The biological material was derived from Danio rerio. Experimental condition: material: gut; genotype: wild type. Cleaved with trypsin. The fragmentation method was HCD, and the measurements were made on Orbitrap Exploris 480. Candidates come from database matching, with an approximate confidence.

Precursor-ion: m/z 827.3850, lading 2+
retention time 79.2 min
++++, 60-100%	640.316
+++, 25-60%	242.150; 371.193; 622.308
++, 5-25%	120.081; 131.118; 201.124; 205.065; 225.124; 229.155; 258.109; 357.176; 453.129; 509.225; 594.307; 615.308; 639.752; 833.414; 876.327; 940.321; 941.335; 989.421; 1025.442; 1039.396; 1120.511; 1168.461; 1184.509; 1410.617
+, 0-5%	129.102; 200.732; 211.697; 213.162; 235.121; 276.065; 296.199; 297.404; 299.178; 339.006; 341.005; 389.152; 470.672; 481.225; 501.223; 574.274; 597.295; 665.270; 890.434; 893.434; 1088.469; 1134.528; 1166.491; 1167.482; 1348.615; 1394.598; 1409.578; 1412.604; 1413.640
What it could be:
#1 LQEVPHEGPM(ox)C(cam)DLL (confidence 50%)
#2 IQEVPHEGPM(ox)C(cam)DLL (confidence 50%)
I/L variants: identical fragment masses.
Measured neutral mass: 1652.755 Da
What each peak is for the first candidate: b2-NH3 225.124, b2 242.150, QEV internal 357.176, b3 371.193, PHEGPM(ox) internal 665.270, b7 833.414, b8 890.434, y10-CH4SO 1120.511, b10 1134.528, y10-H2O 1166.491, y10 1184.509, y12-CH4SO 1348.615, y12-H2O 1394.598, b12 1409.578, y12 1412.604